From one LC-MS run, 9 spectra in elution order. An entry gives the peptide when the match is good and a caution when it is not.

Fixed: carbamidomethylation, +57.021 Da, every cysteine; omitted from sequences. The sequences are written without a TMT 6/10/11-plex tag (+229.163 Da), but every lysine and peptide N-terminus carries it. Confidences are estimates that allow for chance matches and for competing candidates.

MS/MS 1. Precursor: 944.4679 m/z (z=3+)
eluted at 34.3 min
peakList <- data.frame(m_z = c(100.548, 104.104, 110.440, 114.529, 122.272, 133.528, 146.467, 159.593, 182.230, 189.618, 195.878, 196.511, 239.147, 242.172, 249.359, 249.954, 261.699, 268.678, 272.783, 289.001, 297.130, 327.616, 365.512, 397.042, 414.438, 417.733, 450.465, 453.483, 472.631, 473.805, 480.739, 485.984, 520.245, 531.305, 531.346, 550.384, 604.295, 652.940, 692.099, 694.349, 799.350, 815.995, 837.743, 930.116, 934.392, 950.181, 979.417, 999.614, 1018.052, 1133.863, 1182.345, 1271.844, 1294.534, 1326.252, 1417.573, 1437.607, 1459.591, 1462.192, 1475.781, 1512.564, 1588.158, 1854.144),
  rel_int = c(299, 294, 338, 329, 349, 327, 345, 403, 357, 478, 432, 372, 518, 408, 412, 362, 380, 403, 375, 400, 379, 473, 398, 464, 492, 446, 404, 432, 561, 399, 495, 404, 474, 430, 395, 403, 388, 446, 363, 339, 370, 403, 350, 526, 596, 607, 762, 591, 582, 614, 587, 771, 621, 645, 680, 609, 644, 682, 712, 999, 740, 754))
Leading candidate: no reliable match
Neutral mass: 2830.382 Da

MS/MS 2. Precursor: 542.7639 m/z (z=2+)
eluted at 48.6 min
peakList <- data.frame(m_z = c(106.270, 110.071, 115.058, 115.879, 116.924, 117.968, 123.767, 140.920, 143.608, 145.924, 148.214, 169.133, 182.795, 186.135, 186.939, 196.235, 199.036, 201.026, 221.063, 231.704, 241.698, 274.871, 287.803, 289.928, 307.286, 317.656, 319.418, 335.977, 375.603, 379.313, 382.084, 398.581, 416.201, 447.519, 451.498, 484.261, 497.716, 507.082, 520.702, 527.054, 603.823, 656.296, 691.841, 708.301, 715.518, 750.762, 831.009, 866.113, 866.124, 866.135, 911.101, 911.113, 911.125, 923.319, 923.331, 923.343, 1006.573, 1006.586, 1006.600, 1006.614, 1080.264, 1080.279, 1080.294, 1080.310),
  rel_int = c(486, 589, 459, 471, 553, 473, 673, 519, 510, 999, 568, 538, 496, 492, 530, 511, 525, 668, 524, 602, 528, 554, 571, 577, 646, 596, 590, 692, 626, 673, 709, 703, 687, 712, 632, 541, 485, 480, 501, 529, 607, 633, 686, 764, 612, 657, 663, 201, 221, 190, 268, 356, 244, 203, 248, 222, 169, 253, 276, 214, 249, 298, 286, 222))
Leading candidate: no reliable match
Neutral mass: 1083.513 Da

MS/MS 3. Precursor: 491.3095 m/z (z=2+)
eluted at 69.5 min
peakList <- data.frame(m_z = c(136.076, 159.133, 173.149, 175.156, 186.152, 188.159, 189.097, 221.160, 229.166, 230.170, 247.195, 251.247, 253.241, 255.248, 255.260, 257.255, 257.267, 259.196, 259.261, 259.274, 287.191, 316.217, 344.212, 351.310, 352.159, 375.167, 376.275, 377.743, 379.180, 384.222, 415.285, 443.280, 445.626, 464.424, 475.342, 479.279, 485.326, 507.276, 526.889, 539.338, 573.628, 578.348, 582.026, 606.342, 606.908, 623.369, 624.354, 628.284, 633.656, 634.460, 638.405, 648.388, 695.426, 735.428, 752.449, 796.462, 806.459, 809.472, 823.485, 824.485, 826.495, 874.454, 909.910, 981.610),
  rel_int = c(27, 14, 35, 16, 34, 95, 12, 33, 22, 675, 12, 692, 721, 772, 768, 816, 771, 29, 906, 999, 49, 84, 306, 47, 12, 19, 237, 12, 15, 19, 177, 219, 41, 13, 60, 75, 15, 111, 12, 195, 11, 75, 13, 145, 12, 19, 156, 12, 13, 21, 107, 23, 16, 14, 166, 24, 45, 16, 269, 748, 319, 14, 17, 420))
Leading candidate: unidentified
Neutral mass: 980.604 Da

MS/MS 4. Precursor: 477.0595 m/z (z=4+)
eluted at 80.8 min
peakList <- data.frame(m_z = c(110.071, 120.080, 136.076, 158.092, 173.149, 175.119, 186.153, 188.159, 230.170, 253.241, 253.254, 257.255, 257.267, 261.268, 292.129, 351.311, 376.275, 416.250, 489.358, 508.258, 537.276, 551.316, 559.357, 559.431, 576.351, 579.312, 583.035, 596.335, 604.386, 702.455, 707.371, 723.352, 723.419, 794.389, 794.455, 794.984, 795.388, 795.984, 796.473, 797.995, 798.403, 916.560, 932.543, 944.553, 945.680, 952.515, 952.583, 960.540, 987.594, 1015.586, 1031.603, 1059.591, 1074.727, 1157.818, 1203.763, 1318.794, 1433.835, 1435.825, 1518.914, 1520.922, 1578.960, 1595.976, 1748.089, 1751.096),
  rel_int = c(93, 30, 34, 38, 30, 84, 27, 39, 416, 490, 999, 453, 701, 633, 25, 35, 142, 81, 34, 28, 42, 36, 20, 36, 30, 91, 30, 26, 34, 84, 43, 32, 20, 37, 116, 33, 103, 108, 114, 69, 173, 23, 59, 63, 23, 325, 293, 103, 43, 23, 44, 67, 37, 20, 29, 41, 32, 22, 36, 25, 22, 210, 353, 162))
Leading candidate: KDEEVLKK
P(correct): 0.90
Elemental formula: C75[13C]16H157N15[15N]4O23
Monoisotopic mass: 1904.2118 Da
Share of listed intensity explained: 14%
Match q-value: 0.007
Neutral mass: 1904.209 Da
Explained peaks: 376.28: y1, 945.68: y4, 1074.73: y5, 1203.76: y6, 1318.79: y7, 702.46: b2, 416.25: b3++, 960.54: b4, 1059.59: b5, 559.43: a1, 932.54: a4, 230.17: intact tag

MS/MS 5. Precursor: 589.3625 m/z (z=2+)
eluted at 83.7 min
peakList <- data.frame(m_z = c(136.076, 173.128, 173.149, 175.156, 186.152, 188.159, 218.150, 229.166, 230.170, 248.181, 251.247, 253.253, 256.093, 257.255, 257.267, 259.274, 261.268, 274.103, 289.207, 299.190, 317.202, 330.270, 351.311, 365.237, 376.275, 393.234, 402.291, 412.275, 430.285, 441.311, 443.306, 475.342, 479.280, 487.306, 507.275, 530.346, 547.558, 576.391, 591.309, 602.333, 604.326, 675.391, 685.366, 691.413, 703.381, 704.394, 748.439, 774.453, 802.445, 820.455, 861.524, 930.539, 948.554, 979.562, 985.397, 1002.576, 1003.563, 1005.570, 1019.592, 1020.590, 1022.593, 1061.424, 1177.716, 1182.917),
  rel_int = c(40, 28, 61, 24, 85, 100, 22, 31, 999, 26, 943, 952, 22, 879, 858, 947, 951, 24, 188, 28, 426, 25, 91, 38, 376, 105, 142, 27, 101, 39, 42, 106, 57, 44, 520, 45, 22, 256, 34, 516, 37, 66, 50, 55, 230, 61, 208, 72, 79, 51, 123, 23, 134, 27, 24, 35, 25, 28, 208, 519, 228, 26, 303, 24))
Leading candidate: SIGDTVK
P(correct): 0.90
Elemental formula: C46[13C]8H94N10[15N]2O16
Monoisotopic mass: 1176.7120 Da
Share of listed intensity explained: 34%
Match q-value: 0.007
Neutral mass: 1176.710 Da
Explained peaks: 376.28: y1, 475.34: y2, 576.39: y3, 691.41: y4, 748.44: y5, 861.52: y6, 317.20: b1, 430.29: b2, 487.31: b3, 602.33: b4, 703.38: b5, 802.45: b6, 412.28: b2-H2O, 685.37: b5-H2O, 289.21: a1, 402.29: a2, 675.39: a5, 774.45: a6, 1177.72: parent, 256.09: internal GDT-H2O, 274.10: internal GDT, 230.17: intact tag

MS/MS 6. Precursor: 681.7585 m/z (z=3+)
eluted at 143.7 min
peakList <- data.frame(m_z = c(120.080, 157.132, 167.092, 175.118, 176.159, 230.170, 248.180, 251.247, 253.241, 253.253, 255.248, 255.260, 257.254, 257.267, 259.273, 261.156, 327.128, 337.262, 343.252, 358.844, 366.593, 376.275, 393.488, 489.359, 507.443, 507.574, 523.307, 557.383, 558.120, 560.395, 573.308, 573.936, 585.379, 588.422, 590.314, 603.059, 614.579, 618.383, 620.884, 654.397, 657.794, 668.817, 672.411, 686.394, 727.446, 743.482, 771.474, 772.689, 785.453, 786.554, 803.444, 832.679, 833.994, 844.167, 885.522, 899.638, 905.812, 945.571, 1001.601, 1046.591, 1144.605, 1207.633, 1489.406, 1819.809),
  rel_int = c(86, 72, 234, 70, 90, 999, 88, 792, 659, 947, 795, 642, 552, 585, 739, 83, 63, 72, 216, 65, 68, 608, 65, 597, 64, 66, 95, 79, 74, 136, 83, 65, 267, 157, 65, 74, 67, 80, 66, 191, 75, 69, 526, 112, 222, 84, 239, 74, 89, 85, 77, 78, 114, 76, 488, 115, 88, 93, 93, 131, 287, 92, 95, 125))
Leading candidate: SKEPDELVVVIK
P(correct): 0.75
Neutral mass: 2042.254 Da
Explained peaks: 376.28: y1, 489.36: y2, 588.42: y3, 786.55: y5, 899.64: y6, 620.88: y9++, 1144.61: b6, 230.17: intact tag

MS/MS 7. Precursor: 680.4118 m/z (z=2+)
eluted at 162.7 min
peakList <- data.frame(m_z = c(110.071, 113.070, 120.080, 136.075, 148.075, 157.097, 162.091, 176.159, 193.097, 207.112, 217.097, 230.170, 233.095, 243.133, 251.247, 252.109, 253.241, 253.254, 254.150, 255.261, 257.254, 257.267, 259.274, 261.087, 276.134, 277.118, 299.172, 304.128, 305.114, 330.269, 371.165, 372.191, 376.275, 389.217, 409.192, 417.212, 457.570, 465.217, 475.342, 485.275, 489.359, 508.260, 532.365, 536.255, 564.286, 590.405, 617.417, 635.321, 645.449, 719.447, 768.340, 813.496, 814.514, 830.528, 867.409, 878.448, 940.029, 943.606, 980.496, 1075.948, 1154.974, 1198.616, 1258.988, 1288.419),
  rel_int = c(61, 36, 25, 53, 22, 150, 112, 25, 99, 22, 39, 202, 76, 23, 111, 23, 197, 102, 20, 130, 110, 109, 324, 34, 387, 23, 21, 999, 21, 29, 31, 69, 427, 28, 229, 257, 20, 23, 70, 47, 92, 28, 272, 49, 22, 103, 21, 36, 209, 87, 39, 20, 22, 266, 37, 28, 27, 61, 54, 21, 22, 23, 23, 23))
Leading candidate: not identified
Neutral mass: 1358.809 Da

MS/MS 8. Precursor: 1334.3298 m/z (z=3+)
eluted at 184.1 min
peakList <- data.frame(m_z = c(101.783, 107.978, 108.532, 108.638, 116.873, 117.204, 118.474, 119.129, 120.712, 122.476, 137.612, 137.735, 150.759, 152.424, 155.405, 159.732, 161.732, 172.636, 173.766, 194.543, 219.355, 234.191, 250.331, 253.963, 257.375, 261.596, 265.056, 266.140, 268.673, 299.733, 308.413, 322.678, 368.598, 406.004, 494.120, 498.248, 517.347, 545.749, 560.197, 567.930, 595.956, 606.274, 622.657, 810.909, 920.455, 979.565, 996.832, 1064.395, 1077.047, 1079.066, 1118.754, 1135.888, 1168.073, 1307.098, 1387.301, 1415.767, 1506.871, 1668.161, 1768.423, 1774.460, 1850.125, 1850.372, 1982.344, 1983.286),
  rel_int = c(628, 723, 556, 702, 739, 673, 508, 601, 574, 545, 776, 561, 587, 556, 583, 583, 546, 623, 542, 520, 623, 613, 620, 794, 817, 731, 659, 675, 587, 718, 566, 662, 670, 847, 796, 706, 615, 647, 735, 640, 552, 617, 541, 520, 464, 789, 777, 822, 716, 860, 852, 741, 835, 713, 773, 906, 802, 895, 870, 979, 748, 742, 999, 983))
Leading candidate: no confident match
Neutral mass: 3999.968 Da

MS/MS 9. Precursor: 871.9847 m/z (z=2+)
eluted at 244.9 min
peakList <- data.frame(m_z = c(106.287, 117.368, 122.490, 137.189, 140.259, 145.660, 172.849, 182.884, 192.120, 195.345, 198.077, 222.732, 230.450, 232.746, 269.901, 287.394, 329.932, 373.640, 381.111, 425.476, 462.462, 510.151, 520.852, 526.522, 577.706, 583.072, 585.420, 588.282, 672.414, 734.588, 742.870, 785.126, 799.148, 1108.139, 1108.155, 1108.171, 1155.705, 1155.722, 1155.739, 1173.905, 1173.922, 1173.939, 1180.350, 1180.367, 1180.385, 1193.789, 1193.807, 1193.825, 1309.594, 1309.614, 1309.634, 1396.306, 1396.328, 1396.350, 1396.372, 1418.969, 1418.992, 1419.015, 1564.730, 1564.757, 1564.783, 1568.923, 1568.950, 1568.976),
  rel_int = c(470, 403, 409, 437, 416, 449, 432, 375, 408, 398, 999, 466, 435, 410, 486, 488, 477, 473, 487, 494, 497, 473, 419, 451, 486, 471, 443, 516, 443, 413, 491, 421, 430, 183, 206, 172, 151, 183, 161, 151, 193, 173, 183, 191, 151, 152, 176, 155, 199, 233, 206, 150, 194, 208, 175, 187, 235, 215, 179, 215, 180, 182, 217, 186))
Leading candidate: unknown
Neutral mass: 1741.955 Da

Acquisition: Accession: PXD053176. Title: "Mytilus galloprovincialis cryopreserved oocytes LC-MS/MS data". The material is from Mytilus galloprovincialis. Recorded for this sample: material: oocytes; multiplexed conditions: seawater control, DMSO 1.5 M, ethylene glycol 1.5 M, each cryoprotectant with flash freezing or monitored slow freezing; fraction: 5. Digestion: trypsin. Spectrometer: LTQ Orbitrap Elite.